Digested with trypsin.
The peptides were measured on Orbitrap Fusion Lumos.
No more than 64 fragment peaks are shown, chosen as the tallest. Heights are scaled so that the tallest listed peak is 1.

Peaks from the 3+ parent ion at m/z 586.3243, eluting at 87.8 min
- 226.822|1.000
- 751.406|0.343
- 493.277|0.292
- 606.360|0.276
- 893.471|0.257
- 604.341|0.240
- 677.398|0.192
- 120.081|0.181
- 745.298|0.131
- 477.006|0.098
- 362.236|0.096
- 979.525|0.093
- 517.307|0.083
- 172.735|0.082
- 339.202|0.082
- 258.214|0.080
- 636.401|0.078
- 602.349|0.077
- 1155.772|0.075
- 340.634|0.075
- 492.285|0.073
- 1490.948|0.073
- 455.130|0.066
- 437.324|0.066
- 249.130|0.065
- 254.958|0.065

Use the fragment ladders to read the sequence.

The precursor ion (m/z 586.3243, charge 3+) has a neutral mass of 1755.951 Da.

y series read C-terminus first; origin at water plus a proton (19.018):
y? 517.307: +498.289 = a stretch of undetermined residues
y? 604.341: +87.034 = S
y? 751.406: +147.065 = F
y? 979.525: +228.119 = a gap consistent with D + L/I, or E + V
Going from the last y ion to the whole peptide (MH+): 777.43 = a stretch of undetermined residues

For the b series, read from the N-terminus and start from a proton (1.007):
b1 362.236: +361.229 = G with the terminal +304.21
b2 493.277: +131.041 = M
b3 606.360: +113.083 = L/I
b4 677.398: +71.038 = A
b6 893.471: +216.073 = a gap consistent with D + T, or E + S

Given the precursor mass, the b ion at 677.398 and the y ion at 979.525 break bonds that are 101.04 apart: T
Given the precursor mass, the b ion at 893.471 and the y ion at 979.525 break bonds that are 115.03 apart: D
Given the precursor mass, the b ion at 893.471 and the y ion at 751.406 break bonds that are 113.09 apart: L/I

Partial sequence: (tmtpro)-GMLATDLFS<gap 498.289>. Any L could be I.

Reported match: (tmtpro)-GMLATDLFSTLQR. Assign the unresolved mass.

498.289 Da is TLQR, whose residues add up to 498.291.
Whole peptide: calculated 1755.951 Da, measured 1755.951.

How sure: 99%
Fragment annotation:
ion	m/z
y4	517.307
y5	604.341
y6	751.406
y8	979.525
b1	362.236
b2	493.277
b3	606.360
b4	677.398
b6	893.471
imm(F)	120.081